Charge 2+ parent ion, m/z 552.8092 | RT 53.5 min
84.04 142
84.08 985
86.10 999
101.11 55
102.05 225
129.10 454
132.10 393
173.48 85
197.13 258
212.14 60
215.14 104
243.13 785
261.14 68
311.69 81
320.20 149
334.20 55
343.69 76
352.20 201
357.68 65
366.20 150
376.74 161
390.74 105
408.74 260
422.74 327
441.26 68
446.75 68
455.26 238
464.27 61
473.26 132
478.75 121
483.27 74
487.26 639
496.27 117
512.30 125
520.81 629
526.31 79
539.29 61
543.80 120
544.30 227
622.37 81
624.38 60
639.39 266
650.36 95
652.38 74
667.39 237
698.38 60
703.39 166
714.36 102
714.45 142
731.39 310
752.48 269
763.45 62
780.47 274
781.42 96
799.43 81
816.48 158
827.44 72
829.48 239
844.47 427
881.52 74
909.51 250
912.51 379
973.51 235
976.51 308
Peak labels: 132.10 [y1 +L] | 261.14 [y2 +E] | 714.45 [y6] | 829.48 [y7 +D] | 976.51 [y8 +M[Oxidation]] | 731.39 [b6] | 366.20 [b6++] | 844.47 [b7 +L] | 422.74 [b7++] | 973.51 [b8 +E] | 487.26 [b8++] | 243.13 [y2-H2O] | 912.51 [y8-CH4SO] | 212.14 [b2-CH4SO] | 483.27 [b4-CH4SO] | 667.39 [b6-CH4SO] | 714.36 [b6-NH3] | 357.68 [b6-NH3++] | 780.47 [b7-CH4SO] | 827.44 [b7-NH3] | 909.51 [b8-CH4SO] | 478.75 [b8-NH3++] | 101.11 [a1] | 703.39 [a6] | 816.48 [a7] | 520.81 [p-CH4SO++] | 543.80 [p-H2O++] | 544.30 [p-NH3++] | 84.04 [E-H2O immonium] | 84.08 [K-NH3 immonium] | 86.10 [L/I immonium] | 102.05 [E immonium]
Proposed peptide: KM[Oxidation]DRALLEL - near certain
Modified residues: oxidation on M2
Chemical formula: C47H85N13O15S
Precursor mass error: +2.7 ppm
Cleavages seen: 6 of 8
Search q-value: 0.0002
From protein: Elongation factor 2 (EEF2, P13639)
Organism: Homo sapiens

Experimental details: This one is from Homo sapiens. Sample conditions: run type: fraction series; strain: SK-N-MC expressing HLA-A*02:01; material: cells; health: Ewing sarcoma; treatment: interferon gamma; dose: 100 IU/mL; time: 24 h; extract: HLA class I peptides (bb7.2 immunoprecipitation); fraction: 5. Undigested sample; no protease applied. The instrument in this experiment was Orbitrap Fusion; ions were fragmented by HCD.